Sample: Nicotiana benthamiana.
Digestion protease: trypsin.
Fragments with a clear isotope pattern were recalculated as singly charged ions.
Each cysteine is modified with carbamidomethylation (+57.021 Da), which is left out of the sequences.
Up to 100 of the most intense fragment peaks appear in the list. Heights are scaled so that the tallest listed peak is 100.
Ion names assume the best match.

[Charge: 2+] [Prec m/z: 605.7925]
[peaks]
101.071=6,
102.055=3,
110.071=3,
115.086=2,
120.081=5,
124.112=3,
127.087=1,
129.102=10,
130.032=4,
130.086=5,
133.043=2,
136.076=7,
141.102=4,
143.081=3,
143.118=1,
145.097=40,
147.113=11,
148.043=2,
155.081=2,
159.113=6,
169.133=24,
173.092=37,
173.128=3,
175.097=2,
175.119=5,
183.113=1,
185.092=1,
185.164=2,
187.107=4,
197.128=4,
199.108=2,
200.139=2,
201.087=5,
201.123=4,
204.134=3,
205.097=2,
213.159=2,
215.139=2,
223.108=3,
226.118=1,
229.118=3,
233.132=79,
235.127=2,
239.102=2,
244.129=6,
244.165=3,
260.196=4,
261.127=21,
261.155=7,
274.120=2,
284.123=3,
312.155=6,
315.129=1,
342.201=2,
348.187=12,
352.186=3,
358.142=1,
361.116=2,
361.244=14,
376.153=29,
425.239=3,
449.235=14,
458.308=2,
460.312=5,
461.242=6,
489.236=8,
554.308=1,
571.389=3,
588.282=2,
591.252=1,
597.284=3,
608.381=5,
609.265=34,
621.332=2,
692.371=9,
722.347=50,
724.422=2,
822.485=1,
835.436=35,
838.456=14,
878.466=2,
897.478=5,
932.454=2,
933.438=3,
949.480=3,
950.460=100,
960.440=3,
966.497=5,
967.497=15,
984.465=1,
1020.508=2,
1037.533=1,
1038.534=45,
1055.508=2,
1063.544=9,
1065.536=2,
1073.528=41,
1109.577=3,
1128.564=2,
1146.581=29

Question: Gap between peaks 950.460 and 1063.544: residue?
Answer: gap=113.084; residue=leucine or isoleucine (L/I); residue mass=113.084

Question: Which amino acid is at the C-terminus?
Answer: K = lysine.

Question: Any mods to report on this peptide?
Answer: Yes, it is modified: oxidation on M1.

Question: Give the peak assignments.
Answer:
147.11 → y(1)+
204.13 → y(2)+
261.16 → y(3)+
348.19 → y(4)+
449.24 → y(5)+
609.27 → y(6)+
722.35 → y(7)+
835.44 → y(8)+
950.46 → y(9)+
1063.54 → y(10)+
261.13 → b(2)+
376.15 → b(3)+
489.24 → b(4)+
129.10 → y(1)-H2O+
130.09 → y(1)-NH3+
187.11 → y(2)-NH3+
244.13 → y(3)-NH3+
591.25 → y(6)-H2O+
932.45 → y(9)-H2O+
933.44 → y(9)-NH3+
197.13 → b(2)-CH4SO+
312.16 → b(3)-CH4SO+
358.14 → b(3)-H2O+
425.24 → b(4)-CH4SO+
233.13 → a(2)+
461.24 → a(4)+
597.28 → precursor-NH3++
201.12 → internal-ID-CO
229.12 → internal-ID
274.12 → internal-LC
342.20 → internal-IDI
133.04 → C(cam) immonium

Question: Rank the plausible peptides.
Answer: M[Oxidation]IDILCTSGGK
Certainty: 0.99

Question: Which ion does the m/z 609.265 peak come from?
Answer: That's y(6)+ at m/z 609.265, in other words the last 6 residues (CTSGGK), charge 1+.